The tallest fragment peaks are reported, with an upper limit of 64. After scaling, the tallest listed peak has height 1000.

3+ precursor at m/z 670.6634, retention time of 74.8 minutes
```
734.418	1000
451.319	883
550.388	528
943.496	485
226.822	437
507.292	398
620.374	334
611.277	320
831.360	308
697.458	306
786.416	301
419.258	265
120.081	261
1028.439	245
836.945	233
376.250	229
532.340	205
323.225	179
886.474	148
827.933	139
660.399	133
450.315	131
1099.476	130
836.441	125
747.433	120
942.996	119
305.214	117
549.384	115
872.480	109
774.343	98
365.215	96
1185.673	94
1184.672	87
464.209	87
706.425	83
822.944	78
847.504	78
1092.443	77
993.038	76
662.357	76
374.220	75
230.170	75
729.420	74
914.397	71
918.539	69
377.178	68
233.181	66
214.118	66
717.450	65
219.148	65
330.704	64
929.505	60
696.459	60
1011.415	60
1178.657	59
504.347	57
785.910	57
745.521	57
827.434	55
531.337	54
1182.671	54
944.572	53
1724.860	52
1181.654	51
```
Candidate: (tmtpro)-AMLNIANM(ox)GYFSSDR (very strong)
PTMs: a TMTpro tag on the N-terminus and oxidation on M8; Chemical formula: C80[13C]7H137N21[15N]2O27S2; Calculated mass: 2008.9671 Da; Mass error: +0.6 ppm; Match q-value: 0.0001; Order not shown by the fragments: N7-M8, S13-R15
Ions assigned:
120.08	imm F
305.21	tag ion
376.25	b1
377.18	y3
464.21	y4
507.29	b2
611.28	y5
620.37	b3
706.43	a4
734.42	b4
774.34	y6
831.36	y7
847.50	b5
914.40	y8-CH4SO
918.54	b6
1028.44	y9-CH4SO
1092.44	y9
1099.48	y10-CH4SO

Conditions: Digestion: trypsin. Acquisition instrument: Orbitrap Fusion Lumos.